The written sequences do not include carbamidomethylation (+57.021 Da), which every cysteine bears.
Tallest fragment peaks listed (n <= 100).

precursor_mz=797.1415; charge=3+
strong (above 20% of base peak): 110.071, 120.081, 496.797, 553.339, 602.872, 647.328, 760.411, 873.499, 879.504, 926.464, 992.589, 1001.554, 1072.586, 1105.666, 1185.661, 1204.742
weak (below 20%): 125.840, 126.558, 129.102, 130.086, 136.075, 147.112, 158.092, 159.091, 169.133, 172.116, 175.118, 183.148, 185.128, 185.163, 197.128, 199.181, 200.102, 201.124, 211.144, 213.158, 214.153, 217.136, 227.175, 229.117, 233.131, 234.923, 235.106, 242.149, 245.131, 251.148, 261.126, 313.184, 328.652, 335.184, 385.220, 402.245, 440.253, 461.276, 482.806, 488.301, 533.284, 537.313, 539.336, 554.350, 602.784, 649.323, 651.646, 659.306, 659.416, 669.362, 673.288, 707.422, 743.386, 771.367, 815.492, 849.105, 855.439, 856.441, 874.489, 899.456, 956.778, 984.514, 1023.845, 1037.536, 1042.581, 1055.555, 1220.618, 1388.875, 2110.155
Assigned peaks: 175.118 y1 +R | 402.245 y3 +NL | 533.284 y4 +M | 647.328 y5 +N | 760.411 y6 +I | 873.499 y7 +L | 1001.554 y8 +Q | 1072.586 y9 +A | 1185.661 y10 +L | 669.362 b6 | 335.184 b6++ | 879.504 b8 +PL | 440.253 b8++ | 992.589 b9 +L | 496.797 b9++ | 1105.666 b10 +L | 553.339 b10++ | 1204.742 b11 +V | 602.872 b11++ | 659.416 b12++ +L | 1388.875 b13 +A | 815.492 b15++ +QL | 158.092 y1-NH3 | 385.220 y3-NH3 | 743.386 y6-NH3 | 984.514 y8-NH3 | 1055.555 y9-NH3 | 183.148 PL-CO internal | 185.128 LA internal | 185.163 LV-CO internal | 199.181 LL-CO internal | 200.102 AQ internal | 211.144 PL internal | 213.158 LV internal | 214.153 QL-CO internal | 227.175 LL internal | 242.149 QL internal | 313.184 LAQ internal
Ranked matches:
#1 EAQRLAPLLLVLAQLINMNLR	0.98
Mods: none | Chemical formula: C107H189N31O28S | Mass error: -0.5 ppm | Protein match: UDP-glucose:glycoprotein glucosyltransferase 1 (UGGT1, Q9NYU2) | Protein positions: 999-1019 | Species: Homo sapiens | Measured neutral mass: 2388.403 Da | Order not shown by the fragments: E1-A6, P7-L8, N19-L20

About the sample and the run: Derived from Homo sapiens. Protein cleavage by trypsin. The experiment used HCD for fragmentation.